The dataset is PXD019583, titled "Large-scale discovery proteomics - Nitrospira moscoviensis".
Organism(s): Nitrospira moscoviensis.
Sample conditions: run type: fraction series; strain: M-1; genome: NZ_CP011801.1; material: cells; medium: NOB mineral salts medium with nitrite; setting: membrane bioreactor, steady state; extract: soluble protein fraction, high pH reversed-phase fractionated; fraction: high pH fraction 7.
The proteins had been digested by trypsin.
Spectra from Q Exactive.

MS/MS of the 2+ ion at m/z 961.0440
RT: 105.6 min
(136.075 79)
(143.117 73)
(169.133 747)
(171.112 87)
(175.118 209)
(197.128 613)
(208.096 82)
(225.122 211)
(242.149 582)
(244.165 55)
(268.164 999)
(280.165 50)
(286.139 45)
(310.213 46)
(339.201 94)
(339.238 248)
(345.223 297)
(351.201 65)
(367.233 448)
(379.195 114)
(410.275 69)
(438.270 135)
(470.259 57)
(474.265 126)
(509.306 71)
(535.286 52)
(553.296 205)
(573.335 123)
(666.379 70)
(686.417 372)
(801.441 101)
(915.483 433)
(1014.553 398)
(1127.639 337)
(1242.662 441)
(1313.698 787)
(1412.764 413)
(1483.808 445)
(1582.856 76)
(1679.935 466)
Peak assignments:
mz,ion
175.118,y(1) +R
345.223,y(3) +GL
474.265,y(4) +E
573.335,y(5) +V
686.417,y(6) +I
801.441,y(7) +D
915.483,y(8) +N
1014.553,y(9) +V
1127.639,y(10) +L
1242.662,y(11) +D
1313.698,y(12) +A
1412.764,y(13) +V
1483.808,y(14) +A
1679.935,y(16) +PV
242.149,b(2) +LQ
339.201,b(3) +P
438.270,b(4) +V
509.306,b(5) +A
225.122,b(2)-NH3
410.275,a(4)
143.117,int VA-CO
169.133,int PV-CO
171.112,int VA
197.128,int PV
268.164,int PVA
286.139,int VAD
367.233,int PVAV
553.296,int PVAVAD
Top candidate: LQPVAVADLVNDIVEGLR
How sure: 90%
Alternatives: n/a
Mods: none; Formula: C85H145N23O27; Calculated mass: 1920.0680 Da; Precursor error: +2.8 ppm; Observed mass: 1920.073 Da